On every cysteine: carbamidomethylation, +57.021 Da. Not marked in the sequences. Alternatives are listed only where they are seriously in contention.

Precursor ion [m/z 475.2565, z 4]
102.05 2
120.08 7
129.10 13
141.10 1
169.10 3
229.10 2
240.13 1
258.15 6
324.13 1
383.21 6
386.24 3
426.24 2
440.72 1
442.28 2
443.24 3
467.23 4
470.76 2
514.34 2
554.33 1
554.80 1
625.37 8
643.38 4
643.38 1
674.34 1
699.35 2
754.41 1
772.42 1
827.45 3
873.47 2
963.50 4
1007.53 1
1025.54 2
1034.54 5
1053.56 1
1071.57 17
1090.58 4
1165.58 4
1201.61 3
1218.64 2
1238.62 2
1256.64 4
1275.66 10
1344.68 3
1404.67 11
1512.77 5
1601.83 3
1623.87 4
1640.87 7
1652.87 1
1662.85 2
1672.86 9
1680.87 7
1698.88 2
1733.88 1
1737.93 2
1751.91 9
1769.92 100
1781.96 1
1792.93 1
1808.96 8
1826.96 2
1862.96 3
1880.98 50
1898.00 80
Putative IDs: unidentified

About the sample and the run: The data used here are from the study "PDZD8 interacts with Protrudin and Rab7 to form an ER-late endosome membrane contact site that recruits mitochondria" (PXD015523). Sampled organism(s): Homo sapiens. The study identifies interaction partners of the ER protein PDZD8 and of Protrudin (ZFYVE27) to characterise an ER–late endosome membrane contact site. Endogenous proteins were immunoprecipitated from crosslinked HCT116 cells with anti-PDZD8 or anti-Protrudin antibodies, or without antibody as control, in three biological replicates each, and analysed by label-free mass spectrometry. The enzyme used for digestion was trypsin. Spectra from Q Exactive Plus. Multiply charged fragments may be listed at their singly charged m/z, since the data were charge-deconvoluted.